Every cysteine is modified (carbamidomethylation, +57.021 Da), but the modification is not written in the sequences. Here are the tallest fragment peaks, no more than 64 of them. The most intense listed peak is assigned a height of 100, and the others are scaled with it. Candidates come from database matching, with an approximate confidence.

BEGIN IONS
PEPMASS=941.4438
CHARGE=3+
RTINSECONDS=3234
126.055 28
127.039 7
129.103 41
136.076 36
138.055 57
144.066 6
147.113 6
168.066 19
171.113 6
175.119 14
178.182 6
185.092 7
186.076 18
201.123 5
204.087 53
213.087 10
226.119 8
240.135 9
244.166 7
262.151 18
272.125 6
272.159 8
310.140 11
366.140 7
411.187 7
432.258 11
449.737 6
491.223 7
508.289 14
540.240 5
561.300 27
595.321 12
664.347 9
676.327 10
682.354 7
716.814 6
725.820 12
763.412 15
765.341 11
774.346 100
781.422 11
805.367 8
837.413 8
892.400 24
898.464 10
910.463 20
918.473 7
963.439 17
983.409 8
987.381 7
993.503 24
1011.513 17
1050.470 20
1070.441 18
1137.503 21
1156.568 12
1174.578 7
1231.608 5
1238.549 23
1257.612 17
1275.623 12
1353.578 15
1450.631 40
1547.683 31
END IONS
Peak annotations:
175.119: y1 +R
432.258: y4 +GSL
561.300: y5 +E
676.327: y6 +D
805.367: y7 +E
892.400: y8 +S
963.439: y9 +A
1050.470: y10 +S
1137.503: y11 +S
1238.549: y12 +T
1353.578: y13 +D
1450.631: y14 +P
725.820: y14^2+
1547.683: y15 +P
774.346: y15^2+
272.159: b3 +SAL
508.289: b5 +VH
595.321: b6 +S
682.354: b7 +S
781.422: b8 +V
910.463: b9 +E
1011.513: b10 +T
1174.578: b11 +Y
1275.623: b12 +T
716.814: y14-H2O^2+
765.341: y15-H2O^2+
664.347: b7-H2O
763.412: b8-H2O
993.503: b10-H2O
1156.568: b11-H2O
1257.612: b12-H2O
244.166: a3
185.092: int. PD-CO
201.123: int. SL
213.087: int. PD
310.140: int. PPD
411.187: int. TPPD
136.076: imm(Y)
Likeliest peptide: SALVHSSVETYTPPDTSSASEDEGSLR
Assignment confidence: 99%
Mods: none
Formula: C117H184N32O49
Matched intensity: 63%
Cleavages seen: 21 of 26
Neutral mass: 2821.310 Da

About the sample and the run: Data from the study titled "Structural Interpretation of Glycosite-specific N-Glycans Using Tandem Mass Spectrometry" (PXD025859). Proteins reduced (DTT), alkylated (iodoacetamide), trypsin digested twice, desalted on C18/HLB; intact glycopeptides enriched by Oasis MAX and/or ZIC-HILIC in different orders; some treated with exoglycosidases; LC-MS/MS on Orbitrap Fusion Lumos with stepped collision energy. Recorded for this sample: organism: Mus musculus; material: brain; treatment: untreated; extract: MAX glycopeptide enrichment. Cleavage enzyme: trypsin. Instrument and fragmentation method: Orbitrap Fusion Lumos, HCD.